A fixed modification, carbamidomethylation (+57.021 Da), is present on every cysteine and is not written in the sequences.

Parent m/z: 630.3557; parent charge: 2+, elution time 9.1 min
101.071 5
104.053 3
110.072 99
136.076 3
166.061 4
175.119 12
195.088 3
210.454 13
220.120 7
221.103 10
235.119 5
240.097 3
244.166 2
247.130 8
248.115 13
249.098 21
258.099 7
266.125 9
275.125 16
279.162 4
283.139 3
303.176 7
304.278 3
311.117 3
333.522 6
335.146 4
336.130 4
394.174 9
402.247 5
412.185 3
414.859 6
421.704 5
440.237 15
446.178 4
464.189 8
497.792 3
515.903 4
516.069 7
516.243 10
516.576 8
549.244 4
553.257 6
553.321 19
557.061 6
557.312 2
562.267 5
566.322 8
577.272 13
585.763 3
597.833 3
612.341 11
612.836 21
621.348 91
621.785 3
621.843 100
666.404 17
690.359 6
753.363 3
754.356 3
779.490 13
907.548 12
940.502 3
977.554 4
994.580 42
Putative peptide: QHSQLILHQR
Posterior probability: 50%
Other contenders: QHSQLIIHQR (prob. 50%)
The I/L forms fit the peaks equally well.
Neutral mass: 1258.697 Da
Fragment assignments, assuming the first: [(175.119, "y1+"), (303.176, "y2+"), (440.237, "y3+"), (553.321, "y4+"), (666.404, "y5+"), (779.490, "y6+"), (907.548, "y7+"), (994.580, "y8+"), (497.792, "y8++"), (566.322, "y9++"), (266.125, "b2+"), (977.554, "y8-NH3+"), (557.312, "y9-H2O++"), (248.115, "b2-H2O+"), (249.098, "b2-NH3+"), (335.146, "b3-H2O+"), (336.130, "b3-NH3+"), (464.189, "b4-NH3+"), (577.272, "b5-NH3+"), (690.359, "b6-NH3+"), (940.502, "b8-NH3+"), (101.071, "a1+"), (621.348, "parent-H2O++"), (621.843, "parent-NH3++"), (110.072, "H immonium")]

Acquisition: The sample analysed here came from Homo sapiens. Conditions of this sample: strain: U2OS; material: cells; method: Q Exactive HF; fraction: F5. The protease used was trypsin. The technique used to fragment the peptides was HCD.